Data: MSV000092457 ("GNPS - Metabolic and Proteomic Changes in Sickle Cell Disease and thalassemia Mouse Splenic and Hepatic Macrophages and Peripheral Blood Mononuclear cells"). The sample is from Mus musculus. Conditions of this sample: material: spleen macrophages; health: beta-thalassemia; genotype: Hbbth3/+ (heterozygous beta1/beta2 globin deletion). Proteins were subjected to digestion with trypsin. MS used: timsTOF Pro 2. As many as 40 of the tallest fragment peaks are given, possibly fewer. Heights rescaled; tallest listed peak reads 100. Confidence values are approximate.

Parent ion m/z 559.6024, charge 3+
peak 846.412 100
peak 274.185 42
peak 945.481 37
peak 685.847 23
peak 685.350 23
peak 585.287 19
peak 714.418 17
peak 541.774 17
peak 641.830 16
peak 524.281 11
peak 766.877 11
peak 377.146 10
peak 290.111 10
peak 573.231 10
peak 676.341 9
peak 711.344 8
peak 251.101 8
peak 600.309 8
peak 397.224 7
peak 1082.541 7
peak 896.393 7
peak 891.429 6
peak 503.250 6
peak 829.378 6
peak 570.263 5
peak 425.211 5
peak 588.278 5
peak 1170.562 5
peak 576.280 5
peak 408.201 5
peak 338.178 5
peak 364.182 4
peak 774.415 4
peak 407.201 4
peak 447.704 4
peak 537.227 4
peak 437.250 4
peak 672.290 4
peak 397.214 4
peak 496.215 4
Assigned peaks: 274.185 -> y2; 503.250 -> y4; 600.309 -> y5; 846.412 -> y7; 945.481 -> y8; 1082.541 -> y9; 541.774 -> y9^2+; 585.287 -> y10^2+; 641.830 -> y11^2+; 685.350 -> y12^2+; 766.877 -> y13^2+; 829.378 -> y7-17; 576.280 -> y10-18^2+; 676.341 -> y12-18^2+; 290.111 -> b3-18; 377.146 -> b4-18; 407.201 -> b8-18^2+; 251.101 -> internal SY; 425.211 -> internal SLSH; 437.250 -> internal LSHV; 685.847 -> y12^2+ isotope
Best hit: GSYSLSHVYT[Dehydrated]PNDVR, fairly high
Modifications: dehydration on T10; Formula: C74H109N21O24; Mass error: -6.0 ppm; Explained intensity: 75%; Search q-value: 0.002; Protein: Beta-hexosaminidase subunit beta (Hexb, P20060); Residues: 237-251